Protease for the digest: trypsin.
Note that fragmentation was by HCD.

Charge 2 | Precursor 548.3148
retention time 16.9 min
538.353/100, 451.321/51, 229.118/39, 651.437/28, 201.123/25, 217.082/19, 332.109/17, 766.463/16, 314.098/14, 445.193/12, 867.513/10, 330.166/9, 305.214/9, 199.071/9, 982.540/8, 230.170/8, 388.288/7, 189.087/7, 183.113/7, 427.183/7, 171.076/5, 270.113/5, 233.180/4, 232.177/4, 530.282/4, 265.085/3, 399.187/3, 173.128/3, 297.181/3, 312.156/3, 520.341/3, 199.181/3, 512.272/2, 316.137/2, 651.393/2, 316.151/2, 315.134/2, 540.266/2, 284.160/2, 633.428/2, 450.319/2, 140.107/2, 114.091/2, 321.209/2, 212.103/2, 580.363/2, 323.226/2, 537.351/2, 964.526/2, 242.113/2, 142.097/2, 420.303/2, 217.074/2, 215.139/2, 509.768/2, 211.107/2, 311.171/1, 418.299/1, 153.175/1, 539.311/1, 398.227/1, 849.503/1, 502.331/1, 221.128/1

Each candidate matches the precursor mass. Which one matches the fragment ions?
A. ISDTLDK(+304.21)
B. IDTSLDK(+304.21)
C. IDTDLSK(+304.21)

C, i.e. IDTDLSK(+304.21). b and y ions matched in the spectrum: 5 for A, 7 for B and 9 for C.

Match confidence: 99%
Annotated peaks:
451.321	y1
538.353	y2
651.437	y3
766.463	y4
867.513	y5
982.540	y6
229.118	b2
330.166	b3
445.193	b4
520.341	y2-18
633.428	y3-18
849.503	y5-18
964.526	y6-18
211.107	b2-18
312.156	b3-18
427.183	b4-18
540.266	b5-18
201.123	a2
539.311	parent-18^2
189.087	int(DT-28)
199.071	int(DT-18)
217.082	int(DT)
314.098	int(DTD-18)
316.151	int(DLS)
332.109	int(DTD)
305.214	intact tag